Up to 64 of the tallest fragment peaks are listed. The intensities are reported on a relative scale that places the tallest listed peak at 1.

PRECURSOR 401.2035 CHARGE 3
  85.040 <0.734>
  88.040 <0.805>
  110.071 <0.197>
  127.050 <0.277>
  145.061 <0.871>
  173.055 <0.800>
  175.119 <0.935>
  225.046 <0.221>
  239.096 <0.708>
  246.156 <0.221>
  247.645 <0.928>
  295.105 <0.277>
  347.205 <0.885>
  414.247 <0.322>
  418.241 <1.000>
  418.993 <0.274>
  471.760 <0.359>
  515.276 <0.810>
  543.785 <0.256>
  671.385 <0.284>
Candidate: DGSDRPGVATAR
P(correct): 0.99
Calculated monoisotopic mass: 1200.5847 Da
Error: +3.3 ppm
Matched intensity: 68%
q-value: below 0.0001
Residues the ladder does not order: P6-V8
Ions assigned: a1+ (88.040); a2+ (145.061); b2+ (173.055); y1+ (175.119); y2+ (246.156); y3+ (347.205); y8++ (414.247); y4+ (418.241); y9++ (471.760); y10++ (515.276); y11++ (543.785); y7+ (671.385)

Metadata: Sample source (organism): Paracoccus denitrificans PD1222. Conditions of this sample: strain: PD1222; material: cells; time: mid-exponential phase; extract: SDS lysate, tryptic peptides (SP3). The proteins were cleaved with trypsin. Instrument of acquisition: Q Exactive.